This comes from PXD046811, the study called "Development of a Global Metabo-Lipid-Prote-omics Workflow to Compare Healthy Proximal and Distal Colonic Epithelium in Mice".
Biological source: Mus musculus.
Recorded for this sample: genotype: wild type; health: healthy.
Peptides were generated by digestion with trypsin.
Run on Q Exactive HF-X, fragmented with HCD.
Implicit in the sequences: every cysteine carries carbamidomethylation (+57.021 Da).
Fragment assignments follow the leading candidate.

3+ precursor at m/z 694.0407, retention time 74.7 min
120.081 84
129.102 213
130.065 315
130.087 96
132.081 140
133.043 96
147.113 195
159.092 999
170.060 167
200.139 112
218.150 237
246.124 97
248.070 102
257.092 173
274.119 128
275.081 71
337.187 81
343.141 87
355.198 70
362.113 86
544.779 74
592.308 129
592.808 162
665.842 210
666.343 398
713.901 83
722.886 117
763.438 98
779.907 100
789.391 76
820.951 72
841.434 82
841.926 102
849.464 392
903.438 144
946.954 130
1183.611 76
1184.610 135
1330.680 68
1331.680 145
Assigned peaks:
129.102 y1-18
130.087 y1-17
147.113 y1
713.901 y13^2+
763.438 y14^2+
820.951 y15^2+
849.464 y16^2+
Peptide: (-17.03)-QATVGDVNTDRPGLLDLKGK, 0.90
Elemental formula: C89H150N26O31
Theoretical neutral mass: 2079.0960 Da
Precursor mass error: +2.0 ppm
From protein: Acyl-CoA-binding protein (Dbi, P31786)
Location: 34-53
Neutral mass: 2079.100 Da